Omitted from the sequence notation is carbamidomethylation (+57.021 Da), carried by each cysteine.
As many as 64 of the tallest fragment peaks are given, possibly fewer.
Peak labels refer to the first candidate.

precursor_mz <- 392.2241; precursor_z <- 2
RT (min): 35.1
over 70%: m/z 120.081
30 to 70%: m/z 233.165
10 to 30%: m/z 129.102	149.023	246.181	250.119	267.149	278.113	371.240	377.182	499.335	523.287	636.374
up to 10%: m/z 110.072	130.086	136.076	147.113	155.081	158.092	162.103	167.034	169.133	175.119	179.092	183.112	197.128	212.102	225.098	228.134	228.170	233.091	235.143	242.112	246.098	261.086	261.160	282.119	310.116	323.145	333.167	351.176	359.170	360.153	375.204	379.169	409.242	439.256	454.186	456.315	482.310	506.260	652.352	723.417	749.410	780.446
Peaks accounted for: 120.08 is imm. F, 233.17 is a2, 523.29 is y4, 278.11 is NY internal, 246.18 is y2, 250.12 is NY-CO internal, 377.18 is NYV internal, 129.10 is y1-H2O, 636.37 is y5, 147.11 is y1, 506.26 is y4-NH3, 130.09 is y1-NH3, 136.08 is imm. Y, 228.13 is IN internal, 375.20 is b3, 409.24 is y3, 261.16 is b2, 228.17 is y2-H2O
Ranking:
1. FINYVK (confidence 0.98)
Modified residues: none; Formula: C39H58N8O9; Calculated mass: 782.4327 Da; Precursor mass error: +1.2 ppm; Matched intensity: 68%; Backbone bonds with an ion: 5 of 5; From protein: Nucleophosmin (NPM1, P06748)

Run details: The sample derives from Homo sapiens. Digestion enzyme: trypsin. The experiment used HCD for fragmentation.